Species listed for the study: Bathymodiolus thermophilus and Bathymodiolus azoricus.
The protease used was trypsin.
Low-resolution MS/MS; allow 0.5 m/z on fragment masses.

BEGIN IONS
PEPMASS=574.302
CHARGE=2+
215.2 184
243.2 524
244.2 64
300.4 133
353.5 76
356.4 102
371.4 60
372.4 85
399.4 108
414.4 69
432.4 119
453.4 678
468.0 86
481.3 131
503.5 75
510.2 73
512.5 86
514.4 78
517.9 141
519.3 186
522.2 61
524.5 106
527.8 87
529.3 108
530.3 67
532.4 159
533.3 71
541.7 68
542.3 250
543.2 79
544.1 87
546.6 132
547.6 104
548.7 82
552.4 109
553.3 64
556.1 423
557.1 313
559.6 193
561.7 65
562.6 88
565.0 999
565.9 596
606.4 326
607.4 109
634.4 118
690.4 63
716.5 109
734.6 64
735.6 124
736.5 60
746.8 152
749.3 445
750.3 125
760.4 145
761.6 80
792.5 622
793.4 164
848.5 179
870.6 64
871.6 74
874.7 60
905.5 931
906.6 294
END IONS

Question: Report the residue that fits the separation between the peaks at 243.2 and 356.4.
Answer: The interval measures 113.2 and matches leucine or isoleucine (L/I), residue mass 113.1.

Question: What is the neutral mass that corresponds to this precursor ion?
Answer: 1146.589 Da, which is the difference m/z − 1.00728 multiplied by 2.

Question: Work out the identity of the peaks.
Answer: 565.0 [precursor-H2O^2], 905.5 [y9], 453.4 [y9^2], 792.5 [y8], 243.2 [b2], 606.4 [y6], 906.6 [y9 13C], 542.3 [b5], 519.3 [y5], 215.2 [a2], 793.4 [y8 13C], 517.9 [y10^2], 432.4 [y4], 607.4 [y6 13C], 716.5 [b7], 356.4 [b3], 543.2 [b5 13C], 514.4 [a5], 414.4 [y4-H2O]

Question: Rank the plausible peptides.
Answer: LEIGESSSAVR
Certainty: strong, 90%
Competing matches: LELGESSSAVR (very weak, 10%)
Leucine and isoleucine cannot be told apart here.

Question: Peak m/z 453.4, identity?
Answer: The peak at m/z 453.4 comes from y9^2, that is, the last 9 residues (IGESSSAVR), charge 2+.

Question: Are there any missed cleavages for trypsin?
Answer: No site was missed.